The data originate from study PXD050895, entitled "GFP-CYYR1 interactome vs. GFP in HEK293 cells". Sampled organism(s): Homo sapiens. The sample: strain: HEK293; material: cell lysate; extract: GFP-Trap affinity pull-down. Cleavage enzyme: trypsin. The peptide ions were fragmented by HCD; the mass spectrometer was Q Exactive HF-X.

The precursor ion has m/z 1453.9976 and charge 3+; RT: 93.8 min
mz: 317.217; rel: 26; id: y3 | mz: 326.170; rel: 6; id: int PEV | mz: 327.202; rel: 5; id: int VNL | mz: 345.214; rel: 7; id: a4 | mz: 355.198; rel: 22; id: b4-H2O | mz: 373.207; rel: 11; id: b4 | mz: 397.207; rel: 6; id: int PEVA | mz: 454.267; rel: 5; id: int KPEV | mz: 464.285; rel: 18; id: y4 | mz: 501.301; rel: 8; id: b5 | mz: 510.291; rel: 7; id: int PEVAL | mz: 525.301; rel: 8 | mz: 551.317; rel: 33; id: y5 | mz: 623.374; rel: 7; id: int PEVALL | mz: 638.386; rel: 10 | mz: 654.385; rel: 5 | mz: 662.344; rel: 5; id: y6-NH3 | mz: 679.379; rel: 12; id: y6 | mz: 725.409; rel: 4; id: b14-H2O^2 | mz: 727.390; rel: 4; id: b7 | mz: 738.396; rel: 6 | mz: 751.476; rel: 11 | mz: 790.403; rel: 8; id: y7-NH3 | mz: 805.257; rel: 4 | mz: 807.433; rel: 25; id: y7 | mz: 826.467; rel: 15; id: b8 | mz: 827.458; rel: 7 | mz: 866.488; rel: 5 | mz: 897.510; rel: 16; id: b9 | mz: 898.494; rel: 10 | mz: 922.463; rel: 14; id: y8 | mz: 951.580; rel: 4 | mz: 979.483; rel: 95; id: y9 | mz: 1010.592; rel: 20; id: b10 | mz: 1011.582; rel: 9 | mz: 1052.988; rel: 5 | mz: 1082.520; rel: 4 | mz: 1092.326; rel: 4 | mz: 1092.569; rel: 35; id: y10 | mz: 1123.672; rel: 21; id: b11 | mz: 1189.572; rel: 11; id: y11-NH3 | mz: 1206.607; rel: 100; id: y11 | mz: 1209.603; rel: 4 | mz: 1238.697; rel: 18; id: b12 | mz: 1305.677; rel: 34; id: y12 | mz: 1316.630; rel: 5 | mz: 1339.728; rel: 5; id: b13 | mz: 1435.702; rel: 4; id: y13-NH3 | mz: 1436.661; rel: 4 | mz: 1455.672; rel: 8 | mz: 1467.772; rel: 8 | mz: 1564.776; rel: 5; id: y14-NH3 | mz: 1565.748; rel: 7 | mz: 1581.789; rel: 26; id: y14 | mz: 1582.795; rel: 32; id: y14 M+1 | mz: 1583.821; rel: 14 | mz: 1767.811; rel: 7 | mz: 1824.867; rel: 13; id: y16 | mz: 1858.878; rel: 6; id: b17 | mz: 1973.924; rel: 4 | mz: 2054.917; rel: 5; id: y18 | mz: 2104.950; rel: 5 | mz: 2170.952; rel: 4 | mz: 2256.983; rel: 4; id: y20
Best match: TASIKPEVALLDTQDM[Oxidation]ENMSDDDGWEFVNLGDQQSFGIK
Probability correct: 0.75
Other possibilities: TASIKPEVALLDTQDMENM[Oxidation]SDDDGWEFVNLGDQQSFGIK, probability 0.20
Too few site-determining ions to place the modification firmly.
Protein: Importin-5 (IPO5, O00410); Position in protein: 633-671; Species: Homo sapiens